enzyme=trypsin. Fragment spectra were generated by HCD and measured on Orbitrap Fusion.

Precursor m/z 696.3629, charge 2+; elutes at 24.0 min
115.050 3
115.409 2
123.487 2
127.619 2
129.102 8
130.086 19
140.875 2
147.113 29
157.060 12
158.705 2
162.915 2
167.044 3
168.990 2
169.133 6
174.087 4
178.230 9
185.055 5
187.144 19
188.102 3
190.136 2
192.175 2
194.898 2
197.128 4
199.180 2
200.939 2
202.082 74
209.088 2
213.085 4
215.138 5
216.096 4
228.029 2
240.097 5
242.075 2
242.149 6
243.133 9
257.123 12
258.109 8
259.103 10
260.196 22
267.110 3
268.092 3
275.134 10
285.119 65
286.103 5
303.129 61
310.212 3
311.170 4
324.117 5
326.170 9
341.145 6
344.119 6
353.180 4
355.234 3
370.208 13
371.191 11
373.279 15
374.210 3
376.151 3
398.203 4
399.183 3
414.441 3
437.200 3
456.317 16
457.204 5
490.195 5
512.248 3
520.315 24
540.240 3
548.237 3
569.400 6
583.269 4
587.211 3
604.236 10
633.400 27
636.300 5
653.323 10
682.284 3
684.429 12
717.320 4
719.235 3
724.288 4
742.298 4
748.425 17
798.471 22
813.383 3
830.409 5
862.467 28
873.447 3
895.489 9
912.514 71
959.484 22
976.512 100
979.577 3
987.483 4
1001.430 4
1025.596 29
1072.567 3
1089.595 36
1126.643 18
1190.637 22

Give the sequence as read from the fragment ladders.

Neutral precursor mass: 1390.711 Da, from m/z 696.3629 at charge 2+.

From a start of water plus a proton (19.018), the y ions read from the C-terminal end:
y1 147.113: +128.095 = K
y2 260.196: +113.083 = L/I
y3 373.279: +113.083 = L/I
y4 520.315: +147.036 = M(+15.99)
y5 633.400: +113.085 = L/I
y6 748.425: +115.025 = D
y7 862.467: +114.042 = N
y8 976.512: +114.045 = N
y9 1089.595: +113.083 = L/I
y10 1190.637: +101.042 = T
From: last y ion; to: whole peptide (MH+); difference: 201.08 = perhaps N + S (order unknown)

The b series is read from the N-terminus and starts from a proton (1.007):
b2 202.082: +201.075 = perhaps N + S (order unknown)
b3 303.129: +101.047 = T

Together the steps give (201.075 Da)TLNNDLM(ox)LLK, with each open stretch written as its mass. L stands for leucine or isoleucine, which have the same mass.

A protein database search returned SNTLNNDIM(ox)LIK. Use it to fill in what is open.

SN accounts for the 201.075 gap (calc. 201.075).
Whole peptide: calculated 1390.713 Da, measured 1390.711.

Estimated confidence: 0.99
Labelled peaks: 976.512 [y8] | 202.082 [b2] | 912.514 [y8-64] | 285.119 [b3-18] | 303.129 [b3] | 1089.595 [y9] | 1025.596 [y9-64] | 147.113 [y1] | 862.467 [y7] | 633.400 [y5] | 520.315 [y4] | 260.196 [y2] | 959.484 [y8-17] | 798.471 [y7-64] | 1190.637 [y10] | 187.144 [internal TL-28] | 130.086 [y1-17] | 1126.643 [y10-64] | 748.425 [y6] | 456.317 [y4-64] | 373.279 [y3] | 684.429 [y6-64] | 275.134 [a3] | 129.102 [y1-18] | 569.400 [y5-64] | 344.119 [internal NND] | 457.204 [internal LNND] | 490.195 [internal NDIM(ox)] | 215.138 [internal TL] | 185.055 [b2-17] | 286.103 [b3-17] | 742.298 [b7-17] | 197.128 [internal TL-18] | 216.096 [internal NT] | 398.203 [b4-18] | 174.087 [a2] | 1001.430 [b9-18] | 512.248 [b5-18] | 374.210 [internal IM(ox)L] | 376.151 [internal DIM(ox)] | 399.183 [b4-17] | 1072.567 [y9-17] | 188.102 [internal NT-28]